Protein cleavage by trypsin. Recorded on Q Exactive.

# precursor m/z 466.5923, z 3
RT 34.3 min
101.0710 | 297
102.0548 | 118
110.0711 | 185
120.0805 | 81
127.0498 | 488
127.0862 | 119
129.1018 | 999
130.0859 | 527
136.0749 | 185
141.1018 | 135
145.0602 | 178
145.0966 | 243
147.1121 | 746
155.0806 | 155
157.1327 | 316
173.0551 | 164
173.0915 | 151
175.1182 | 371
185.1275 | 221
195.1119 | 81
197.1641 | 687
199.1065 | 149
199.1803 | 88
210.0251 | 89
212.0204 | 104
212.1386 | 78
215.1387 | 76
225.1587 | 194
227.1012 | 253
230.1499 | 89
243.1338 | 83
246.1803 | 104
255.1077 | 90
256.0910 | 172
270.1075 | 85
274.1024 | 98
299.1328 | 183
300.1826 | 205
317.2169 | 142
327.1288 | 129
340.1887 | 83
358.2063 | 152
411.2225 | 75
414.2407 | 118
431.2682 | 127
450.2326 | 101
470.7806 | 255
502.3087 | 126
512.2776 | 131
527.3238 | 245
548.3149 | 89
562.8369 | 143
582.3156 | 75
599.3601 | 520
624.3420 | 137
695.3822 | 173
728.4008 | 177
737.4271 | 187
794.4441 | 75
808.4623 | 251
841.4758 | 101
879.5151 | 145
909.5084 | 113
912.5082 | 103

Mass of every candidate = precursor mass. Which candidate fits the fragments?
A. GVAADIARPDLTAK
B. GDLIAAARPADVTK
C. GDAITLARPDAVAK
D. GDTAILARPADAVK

D

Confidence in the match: confident
Assigned peaks: 147.1121 [y1] | 246.1803 [y2] | 317.2169 [y3] | 414.2407 [y8^2] | 470.7806 [y9^2] | 527.3238 [y10^2] | 562.8369 [y11^2] | 173.0551 [b2] | 274.1024 [b3] | 129.1018 [y1-H2O] | 130.0859 [y1-NH3] | 256.0910 [b3-H2O] | 327.1288 [b4-H2O] | 145.0602 [a2]